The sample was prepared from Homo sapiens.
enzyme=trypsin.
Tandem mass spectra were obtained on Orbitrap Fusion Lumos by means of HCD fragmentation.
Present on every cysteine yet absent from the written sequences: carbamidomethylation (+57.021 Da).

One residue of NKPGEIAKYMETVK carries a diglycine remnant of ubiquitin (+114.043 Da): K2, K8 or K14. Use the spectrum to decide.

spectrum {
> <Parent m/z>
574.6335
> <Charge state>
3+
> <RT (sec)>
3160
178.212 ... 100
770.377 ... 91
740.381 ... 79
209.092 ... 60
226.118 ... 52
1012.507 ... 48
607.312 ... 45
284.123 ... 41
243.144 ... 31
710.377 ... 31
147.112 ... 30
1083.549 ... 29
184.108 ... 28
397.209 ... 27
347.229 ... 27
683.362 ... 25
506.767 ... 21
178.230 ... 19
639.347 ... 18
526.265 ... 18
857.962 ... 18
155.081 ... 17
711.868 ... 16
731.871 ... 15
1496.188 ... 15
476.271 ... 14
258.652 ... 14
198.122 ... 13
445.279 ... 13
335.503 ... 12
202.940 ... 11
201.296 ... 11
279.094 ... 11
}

Localized to K8: NKPGEIAK(gg)YMETVK. A modification at K8 accounts for b2 at 243.144, y12++ at 740.381 and y7 at 1012.507, whereas one at K2 does not. The observation of y1 at 147.112, y5 at 607.312 and y6 at 770.377 is consistent with K8 and inconsistent with K14.

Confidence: 99%
Ion assignments: 770.377: y6 | 740.381: y12++ | 226.118: b2-NH3 | 1012.507: y7 | 607.312: y5 | 284.123: internal PGE | 243.144: b2 | 710.377: b7 | 147.112: y1 | 1083.549: y8 | 397.209: internal PGEI | 347.229: y3 | 506.767: y7++ | 639.347: b6 | 526.265: b5 | 155.081: internal PG | 731.871: y12-NH3++ | 476.271: y4